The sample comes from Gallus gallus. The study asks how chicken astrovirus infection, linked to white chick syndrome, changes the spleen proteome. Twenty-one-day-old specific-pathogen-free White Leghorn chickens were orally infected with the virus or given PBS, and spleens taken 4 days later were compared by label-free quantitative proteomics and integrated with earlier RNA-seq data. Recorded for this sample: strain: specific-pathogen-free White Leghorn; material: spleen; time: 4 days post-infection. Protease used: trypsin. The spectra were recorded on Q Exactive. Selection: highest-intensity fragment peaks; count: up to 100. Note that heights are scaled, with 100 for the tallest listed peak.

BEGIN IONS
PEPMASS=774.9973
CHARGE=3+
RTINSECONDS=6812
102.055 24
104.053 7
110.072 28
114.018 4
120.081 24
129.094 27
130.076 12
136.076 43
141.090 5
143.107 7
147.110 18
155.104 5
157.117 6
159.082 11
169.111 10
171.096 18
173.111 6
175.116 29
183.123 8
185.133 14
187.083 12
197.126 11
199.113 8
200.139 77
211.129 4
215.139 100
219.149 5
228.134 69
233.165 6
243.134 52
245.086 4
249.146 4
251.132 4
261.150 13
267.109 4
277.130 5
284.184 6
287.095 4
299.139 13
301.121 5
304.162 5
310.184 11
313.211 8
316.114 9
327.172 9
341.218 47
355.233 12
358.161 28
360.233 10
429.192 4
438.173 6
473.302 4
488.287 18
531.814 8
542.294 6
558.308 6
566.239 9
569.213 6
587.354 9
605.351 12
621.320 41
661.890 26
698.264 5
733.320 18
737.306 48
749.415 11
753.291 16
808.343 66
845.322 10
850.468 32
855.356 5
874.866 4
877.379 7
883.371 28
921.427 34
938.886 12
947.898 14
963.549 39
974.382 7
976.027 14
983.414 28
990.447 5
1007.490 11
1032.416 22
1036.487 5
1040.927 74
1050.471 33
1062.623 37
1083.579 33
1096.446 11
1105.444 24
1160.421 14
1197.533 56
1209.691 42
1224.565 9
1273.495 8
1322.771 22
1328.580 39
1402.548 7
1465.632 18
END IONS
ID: LEDAEGNEHMFEIAGNMMER
Estimated confidence: firm
Could also be: none close
Modified residues: none
Formula: C95H147N27O35S3
Intensity explained: 47%
Bond coverage: 15 of 19
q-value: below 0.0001
From protein: Rho guanine nucleotide exchange factor 6 (ARHGEF6, Q5ZLR6)
Protein positions: 498-517
Taxon: Gallus gallus
Precursor neutral mass: 2321.970 Da
Peak identities: 215.139 is a2, 1040.927 is y18^2+, 808.343 is y7, 1197.533 is y10, 243.134 is b2, 737.306 is y6, 1328.580 is y11, 921.427 is y8, 1050.471 is y9, 175.116 is y1, 883.371 is y15^2+, 358.161 is b3, 983.414 is y17^2+, 110.072 is imm(H), 1105.444 is y19^2+, 102.055 is imm(E), 120.081 is imm(F), 1032.416 is y18-17^2+, 1465.632 is y12, 733.320 is y12^2+, 947.898 is y16^2+, 938.886 is y16-18^2+, 1096.446 is y19-18^2+, 316.114 is int EDA, 566.239 is y4, 1273.495 is b11, 1402.548 is b12, 104.053 is imm(M), 438.173 is int GNEH, 304.162 is y2, 874.866 is y15-17^2+, 429.192 is b4, 267.109 is int EH
Likely co-fragmented peptide: NILFVITKPDVYK (2+), giving 228.134 is b2, 341.218 is b3, 488.287 is b4, 587.354 is b5, 621.320 is y5, 749.415 is y6, 850.468 is y7, 963.549 is y8, 1062.623 is y9, 1209.691 is y10, 1322.771 is y11